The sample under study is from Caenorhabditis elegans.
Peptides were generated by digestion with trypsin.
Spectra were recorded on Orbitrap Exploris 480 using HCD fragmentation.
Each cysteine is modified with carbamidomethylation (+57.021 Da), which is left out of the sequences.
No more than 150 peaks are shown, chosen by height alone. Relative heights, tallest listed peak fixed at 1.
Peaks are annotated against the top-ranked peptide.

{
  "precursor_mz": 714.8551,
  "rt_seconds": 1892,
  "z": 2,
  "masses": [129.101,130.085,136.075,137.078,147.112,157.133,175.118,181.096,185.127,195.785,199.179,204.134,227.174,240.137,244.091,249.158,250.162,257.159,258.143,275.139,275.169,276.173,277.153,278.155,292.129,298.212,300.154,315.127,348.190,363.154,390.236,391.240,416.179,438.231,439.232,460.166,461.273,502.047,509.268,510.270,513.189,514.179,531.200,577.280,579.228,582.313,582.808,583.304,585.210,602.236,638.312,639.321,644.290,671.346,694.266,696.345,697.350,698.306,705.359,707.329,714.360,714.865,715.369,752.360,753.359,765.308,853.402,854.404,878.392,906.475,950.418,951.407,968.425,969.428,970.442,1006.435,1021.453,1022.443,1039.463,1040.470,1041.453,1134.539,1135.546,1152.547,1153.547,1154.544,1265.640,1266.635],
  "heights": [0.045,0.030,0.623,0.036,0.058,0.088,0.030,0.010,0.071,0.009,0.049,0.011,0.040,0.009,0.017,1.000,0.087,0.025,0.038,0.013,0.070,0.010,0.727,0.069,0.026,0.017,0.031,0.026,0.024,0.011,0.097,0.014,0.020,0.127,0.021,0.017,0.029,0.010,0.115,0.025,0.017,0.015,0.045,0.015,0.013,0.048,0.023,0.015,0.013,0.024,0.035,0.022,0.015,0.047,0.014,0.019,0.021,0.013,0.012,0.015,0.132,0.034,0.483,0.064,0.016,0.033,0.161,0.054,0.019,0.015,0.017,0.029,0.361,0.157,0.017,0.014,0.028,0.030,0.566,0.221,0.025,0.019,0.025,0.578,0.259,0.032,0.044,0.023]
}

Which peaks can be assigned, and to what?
[(147.11, "y(1)"), (275.17, "y(2)"), (438.23, "y(3)"), (509.27, "y(4)"), (638.31, "y(5)"), (752.36, "y(6)"), (853.40, "y(7)"), (968.43, "y(8)"), (1039.46, "y(9)"), (1152.55, "y(10)"), (1265.64, "y(11)"), (277.15, "b(2)"), (390.24, "b(3)"), (461.27, "b(4)"), (129.10, "y(1)-H2O"), (130.09, "y(1)-NH3"), (257.16, "y(2)-H2O"), (258.14, "y(2)-NH3"), (950.42, "y(8)-H2O"), (951.41, "y(8)-NH3"), (1021.45, "y(9)-H2O"), (1022.44, "y(9)-NH3"), (1134.54, "y(10)-H2O"), (249.16, "a(2)"), (157.13, "internal-LA-CO"), (185.13, "internal-LA"), (199.18, "internal-LL-CO"), (227.17, "internal-LL"), (244.09, "internal-NE"), (292.13, "internal-YQ"), (298.21, "internal-LLA"), (300.15, "internal-LAD"), (315.13, "internal-NEA"), (416.18, "internal-TNEA"), (460.17, "internal-DTNE"), (136.08, "imm Y"), (137.08, "imm Y isotope"), (250.16, "a(2) isotope"), (276.17, "y(2) isotope"), (278.16, "b(2) isotope"), (391.24, "b(3) isotope"), (439.23, "y(3) isotope"), (510.27, "y(4) isotope"), (639.32, "y(5) isotope"), (753.36, "y(6) isotope"), (854.40, "y(7) isotope"), (969.43, "y(8) isotope"), (1040.47, "y(9) isotope"), (1135.55, "y(10)-H2O isotope"), (1153.55, "y(10) isotope"), (1154.54, "y(10) 2nd isotope"), (1266.64, "y(11) isotope")]

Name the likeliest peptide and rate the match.
YLLADTNEAYQK [99%]

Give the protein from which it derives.
Sister chromatid cohesion protein 1 (scc-1, Q19325), residues 73 to 84.

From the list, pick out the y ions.
y1, y2, y3, y4, y5, y6, y7, y8, y9, y10 and y11.

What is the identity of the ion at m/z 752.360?
The peak at m/z 752.360 belongs to y(6), i.e. the last 6 residues (NEAYQK), charge 1+.

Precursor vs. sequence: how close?
The mass error is +1.7 ppm, as the calculated m/z is 714.8539.